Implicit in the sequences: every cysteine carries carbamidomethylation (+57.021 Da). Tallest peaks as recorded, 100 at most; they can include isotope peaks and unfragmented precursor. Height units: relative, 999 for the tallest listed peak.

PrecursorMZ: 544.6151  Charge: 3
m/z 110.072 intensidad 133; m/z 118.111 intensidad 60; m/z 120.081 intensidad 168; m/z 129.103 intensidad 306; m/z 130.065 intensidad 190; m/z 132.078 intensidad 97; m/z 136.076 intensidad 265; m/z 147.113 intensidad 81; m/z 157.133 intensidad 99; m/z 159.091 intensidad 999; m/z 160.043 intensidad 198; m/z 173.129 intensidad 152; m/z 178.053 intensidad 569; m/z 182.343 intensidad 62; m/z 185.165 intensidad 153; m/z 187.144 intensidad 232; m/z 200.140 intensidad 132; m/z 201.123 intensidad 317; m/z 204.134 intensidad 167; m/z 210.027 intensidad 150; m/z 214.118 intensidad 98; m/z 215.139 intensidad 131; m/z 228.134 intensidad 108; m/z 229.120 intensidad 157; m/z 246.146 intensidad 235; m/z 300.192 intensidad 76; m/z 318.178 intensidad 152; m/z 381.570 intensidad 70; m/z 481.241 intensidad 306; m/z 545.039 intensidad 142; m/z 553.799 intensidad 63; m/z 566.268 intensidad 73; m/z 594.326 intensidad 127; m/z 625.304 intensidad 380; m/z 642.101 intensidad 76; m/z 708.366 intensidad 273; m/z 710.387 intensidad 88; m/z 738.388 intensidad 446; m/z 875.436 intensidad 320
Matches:
#1 NQRPELWNIYNGK (0.99)
PTMs: none; Elemental formula: C73H110N22O21; Bonds covered: 8 of 12; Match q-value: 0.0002; Order not fixed by the main ion series: N1-E5
Ions assigned:
129.103: y1-H2O
136.076: immonium Y
147.113: y1
159.091: immonium W
200.140: internal-NI-CO
204.134: y2
228.134: internal-NI
318.178: y3
481.241: y4
594.326: y5
625.304: b5
708.366: y6
738.388: b6

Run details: Protein cleavage by trypsin. The experiment used Orbitrap Fusion as its mass spectrometer. Processing: isotope clusters collapsed and converted to charge 1; other peaks left as measured.